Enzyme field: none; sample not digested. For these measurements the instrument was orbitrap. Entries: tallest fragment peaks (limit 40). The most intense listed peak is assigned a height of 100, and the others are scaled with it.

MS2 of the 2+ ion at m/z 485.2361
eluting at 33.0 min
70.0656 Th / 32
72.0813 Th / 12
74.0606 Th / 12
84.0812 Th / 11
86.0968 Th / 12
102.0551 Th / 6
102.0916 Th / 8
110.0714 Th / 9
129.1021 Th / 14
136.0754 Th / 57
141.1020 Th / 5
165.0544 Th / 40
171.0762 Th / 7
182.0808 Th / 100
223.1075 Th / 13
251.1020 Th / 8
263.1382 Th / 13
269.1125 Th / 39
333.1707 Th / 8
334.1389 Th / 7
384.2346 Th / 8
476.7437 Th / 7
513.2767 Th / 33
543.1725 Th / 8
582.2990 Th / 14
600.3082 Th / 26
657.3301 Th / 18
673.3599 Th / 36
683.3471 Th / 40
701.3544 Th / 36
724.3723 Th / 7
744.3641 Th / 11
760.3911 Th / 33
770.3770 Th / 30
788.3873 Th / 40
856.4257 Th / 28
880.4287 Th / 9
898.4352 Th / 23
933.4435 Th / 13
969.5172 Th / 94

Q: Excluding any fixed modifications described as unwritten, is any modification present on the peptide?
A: No modifications to list.

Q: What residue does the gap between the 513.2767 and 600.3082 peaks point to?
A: Subtraction gives 87.0315, which matches the residue mass of serine (S) (87.0320).

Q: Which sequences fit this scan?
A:
1. RLNESTSY, 90%
2. NIRESTSY, 5%
More than one peptide fits the precursor and some of the fragments.

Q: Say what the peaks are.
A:
74.0606,imm T
86.0968,imm L/I
102.0551,imm E
136.0754,imm Y
182.0808,y1+
251.1020,y2-H2O+
269.1125,y2+
384.2346,b3+
513.2767,b4+
582.2990,b5-H2O+
600.3082,b5+
673.3599,a6+
683.3471,b6-H2O+
701.3544,b6+
760.3911,a7+
770.3770,b7-H2O+
788.3873,b7+

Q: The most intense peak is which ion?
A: The signal at m/z 182.0808 is annotated y1+: the last residue (Y), charge 1+.